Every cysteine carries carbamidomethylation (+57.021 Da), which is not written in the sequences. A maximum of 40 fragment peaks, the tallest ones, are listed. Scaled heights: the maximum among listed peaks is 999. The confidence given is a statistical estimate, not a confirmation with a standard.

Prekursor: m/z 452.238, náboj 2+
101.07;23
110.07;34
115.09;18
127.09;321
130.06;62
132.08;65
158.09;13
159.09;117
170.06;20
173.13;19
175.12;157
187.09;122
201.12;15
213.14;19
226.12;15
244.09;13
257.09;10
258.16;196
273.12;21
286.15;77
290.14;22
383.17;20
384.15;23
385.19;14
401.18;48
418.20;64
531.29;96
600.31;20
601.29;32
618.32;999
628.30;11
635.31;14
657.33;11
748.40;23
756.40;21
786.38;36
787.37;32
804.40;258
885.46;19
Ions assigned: y1 +R 175.12, y2 +D 290.14, y3 +Q 418.20, y4 +L 531.29, y5 +S 618.32, y6 +W 804.40, b2 +VW 286.15, y1-NH3 158.09, y2-NH3 273.12, y3-NH3 401.18, y5-H2O 600.31, y5-NH3 601.29, y6-H2O 786.38, y6-NH3 787.37, a2 258.16, internal SL-CO 173.13, internal SL 201.12, internal QD 244.09, Imm-Q 101.07, Imm-W 159.09
Proposed peptide: VWSLQDR (99%)
Mods: none | Monoisotopic mass: 902.4610 Da | Matched intensity: 73% | Bond coverage: 6 of 6 | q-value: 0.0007 | Precursor neutral mass: 902.461 Da | Stretches of unproven order: none

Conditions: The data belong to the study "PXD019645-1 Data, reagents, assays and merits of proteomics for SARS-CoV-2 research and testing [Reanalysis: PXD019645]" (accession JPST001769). Proteolysis was carried out with trypsin. The mass spectrometer used for acquisition was Orbitrap Fusion Lumos.